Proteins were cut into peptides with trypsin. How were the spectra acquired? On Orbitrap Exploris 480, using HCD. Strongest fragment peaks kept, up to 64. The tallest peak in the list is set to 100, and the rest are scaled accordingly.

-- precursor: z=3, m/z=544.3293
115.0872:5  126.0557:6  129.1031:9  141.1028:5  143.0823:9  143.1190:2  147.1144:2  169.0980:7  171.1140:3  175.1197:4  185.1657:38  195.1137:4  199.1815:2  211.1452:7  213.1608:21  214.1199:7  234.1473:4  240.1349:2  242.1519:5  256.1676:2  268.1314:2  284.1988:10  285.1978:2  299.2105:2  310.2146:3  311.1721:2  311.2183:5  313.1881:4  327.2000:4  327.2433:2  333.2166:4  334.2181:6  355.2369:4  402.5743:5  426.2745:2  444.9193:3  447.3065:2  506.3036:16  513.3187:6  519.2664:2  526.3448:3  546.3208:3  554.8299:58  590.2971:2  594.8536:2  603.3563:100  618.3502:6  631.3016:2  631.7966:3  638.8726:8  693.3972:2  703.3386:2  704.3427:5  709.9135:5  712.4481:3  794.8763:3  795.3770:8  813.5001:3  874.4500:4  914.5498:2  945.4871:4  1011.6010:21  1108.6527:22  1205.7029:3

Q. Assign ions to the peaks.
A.
y(1) 175.1197
y(5) 513.3187
y(7) 712.4481
y(8) 813.5001
y(9) 914.5498
y(10) 1011.6010
y(10)^2+ 506.3036
y(11) 1108.6527
y(11)^2+ 554.8299
y(12) 1205.7029
y(12)^2+ 603.3563
y(13)^2+ 638.8726
y(15)^2+ 709.9135
b(2) 213.1608
b(3) 284.1988
b(4) 355.2369
b(5) 426.2745
y(11)-17^2+ 546.3208
a(2) 185.1657
a(4) 327.2433
int. AA-28 115.0872
int. AP-28 141.1028
int. AA 143.0823
int. VA-28 143.1190
int. AP 169.0980
int. VA 171.1140
int. PP 195.1137
int. AAA 214.1199
int. AAP 240.1349
int. VAA 242.1519
int. AAAP 311.1721
int. VAAA 313.1881

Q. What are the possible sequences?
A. LVAAAPPPTTAKPAVAR - 99%

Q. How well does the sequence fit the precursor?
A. The m/z should be 544.3262 in theory, so the error is +5.8 ppm.

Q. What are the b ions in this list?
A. b2, b3, b4 and b5.